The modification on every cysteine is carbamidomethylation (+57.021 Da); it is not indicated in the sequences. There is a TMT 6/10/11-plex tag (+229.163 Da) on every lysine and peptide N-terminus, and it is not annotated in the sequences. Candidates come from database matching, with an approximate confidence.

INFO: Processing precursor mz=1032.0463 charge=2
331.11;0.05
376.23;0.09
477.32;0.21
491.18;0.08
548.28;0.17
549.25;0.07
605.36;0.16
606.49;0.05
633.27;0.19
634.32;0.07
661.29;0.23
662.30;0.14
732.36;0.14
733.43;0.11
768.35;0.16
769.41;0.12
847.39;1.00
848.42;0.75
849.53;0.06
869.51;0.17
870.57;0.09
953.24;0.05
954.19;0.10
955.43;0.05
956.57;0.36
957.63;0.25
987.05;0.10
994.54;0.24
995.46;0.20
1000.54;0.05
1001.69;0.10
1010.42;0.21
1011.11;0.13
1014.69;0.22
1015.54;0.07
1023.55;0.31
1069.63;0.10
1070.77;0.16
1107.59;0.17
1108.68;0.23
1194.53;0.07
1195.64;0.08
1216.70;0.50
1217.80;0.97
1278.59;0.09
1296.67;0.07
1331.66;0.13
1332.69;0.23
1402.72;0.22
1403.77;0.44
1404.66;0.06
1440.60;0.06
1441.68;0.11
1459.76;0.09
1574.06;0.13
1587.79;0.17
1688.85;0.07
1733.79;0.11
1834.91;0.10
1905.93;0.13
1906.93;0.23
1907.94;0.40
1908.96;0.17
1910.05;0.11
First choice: TCGIADFLSTYQTK, probability 99%
Elemental formula: C86[13C]8H149N19[15N]2O28S; Calculated monoisotopic mass: 2062.0811 Da; Backbone bonds with an ion: 13 of 13; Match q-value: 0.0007; Source protein: Fibrinogen gamma chain (FGG, P02679); Location: 48-61; Protein's organism: Homo sapiens; Neutral mass: 2062.078 Da; Termini: one end was not made by the enzyme
Identified fragments:
331.11;0.05 (b1+)
376.23;0.09 (y1+)
477.32;0.21 (y2+)
491.18;0.08 (b2+)
548.28;0.17 (b3+)
549.25;0.07 (b3+ 13C)
605.36;0.16 (y3+)
606.49;0.05 (y3+ 13C)
633.27;0.19 (unknown)
634.32;0.07 (unknown)
661.29;0.23 (b4+)
662.30;0.14 (unknown)
732.36;0.14 (b5+)
733.43;0.11 (unknown)
768.35;0.16 (y4+)
769.41;0.12 (unknown)
847.39;1.00 (b6+)
848.42;0.75 (unknown)
849.53;0.06 (unknown)
869.51;0.17 (y5+)
870.57;0.09 (y5+ 13C)
953.24;0.05 (unknown)
954.19;0.10 (unknown)
955.43;0.05 (unknown)
956.57;0.36 (y6+)
957.63;0.25 (y6+ 13C)
987.05;0.10 (unknown)
994.54;0.24 (b7+)
995.46;0.20 (unknown)
1000.54;0.05 (unknown)
1001.69;0.10 (unknown)
1010.42;0.21 (unknown)
1011.11;0.13 (unknown)
1014.69;0.22 (unknown)
1015.54;0.07 (unknown)
1023.55;0.31 (unknown)
1069.63;0.10 (y7+)
1070.77;0.16 (unknown)
1107.59;0.17 (b8+)
1108.68;0.23 (unknown)
1194.53;0.07 (b9+)
1195.64;0.08 (unknown)
1216.70;0.50 (y8+)
1217.80;0.97 (unknown)
1278.59;0.09 (unknown)
1296.67;0.07 (unknown)
1331.66;0.13 (y9+)
1332.69;0.23 (unknown)
1402.72;0.22 (y10+)
1403.77;0.44 (unknown)
1404.66;0.06 (unknown)
1440.60;0.06 (b11-H2O+)
1441.68;0.11 (unknown)
1459.76;0.09 (unknown)
1574.06;0.13 (unknown)
1587.79;0.17 (unknown)
1688.85;0.07 (unknown)
1733.79;0.11 (unknown)
1834.91;0.10 (unknown)
1905.93;0.13 (unknown)
1906.93;0.23 (unknown)
1907.94;0.40 (unknown)
1908.96;0.17 (unknown)
1910.05;0.11 (unknown)

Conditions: Organism of origin: Homo sapiens. Sample details: material: bronchoalveolar lavage fluid supernatant; mixed groups: active TB pretreatment and end of treatment in one TMT set; extract: albumin and IgG depleted, C18 StageTip fractionated peptides; fraction: fraction 8. Digestion was done with trypsin. Data were collected with CID fragmentation on Orbitrap Fusion Lumos. Fragments were measured at unit resolution, so match them within 0.5 m/z.